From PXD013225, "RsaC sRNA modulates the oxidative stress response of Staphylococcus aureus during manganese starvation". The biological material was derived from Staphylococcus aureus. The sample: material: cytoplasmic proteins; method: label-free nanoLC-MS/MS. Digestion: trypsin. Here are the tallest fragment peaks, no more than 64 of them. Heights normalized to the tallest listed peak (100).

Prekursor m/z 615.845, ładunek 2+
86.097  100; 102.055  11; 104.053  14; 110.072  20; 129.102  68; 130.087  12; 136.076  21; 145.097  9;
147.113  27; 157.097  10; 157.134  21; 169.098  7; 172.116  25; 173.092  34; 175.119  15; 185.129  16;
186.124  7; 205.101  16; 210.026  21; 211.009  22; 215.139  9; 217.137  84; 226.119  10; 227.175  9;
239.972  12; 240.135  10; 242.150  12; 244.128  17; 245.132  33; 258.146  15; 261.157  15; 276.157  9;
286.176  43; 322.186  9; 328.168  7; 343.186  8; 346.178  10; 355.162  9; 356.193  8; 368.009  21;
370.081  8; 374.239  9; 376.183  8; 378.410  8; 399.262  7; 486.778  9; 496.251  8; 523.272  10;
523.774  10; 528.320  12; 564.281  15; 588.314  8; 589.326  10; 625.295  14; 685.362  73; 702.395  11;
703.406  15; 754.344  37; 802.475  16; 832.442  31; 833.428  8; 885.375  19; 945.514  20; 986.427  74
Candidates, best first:
#1 TAIIFPGQGAQK - 99%
Mods: none
Chemical formula: C56H91N15O16
Share of listed intensity explained: 37%
Bond coverage: 6 of 11
Fragment annotation: {"86.097": "imm. L/I", "685.362": "y7", "129.102": "y1-H2O", "286.176": "b3", "173.092": "b2", "832.442": "y8", "147.113": "y1", "945.514": "y9", "258.146": "y2-NH3", "130.087": "y1-NH3", "528.320": "b5-H2O", "145.097": "a2", "343.186": "y7^2", "588.314": "y6", "399.262": "b4"}
Probably mixed in: MITMEEASYR/2 at m/z 615.78, with y1 175.119, b2 245.132, b3 346.178, y4 496.251, y5 625.295, y7 885.375, y8 986.427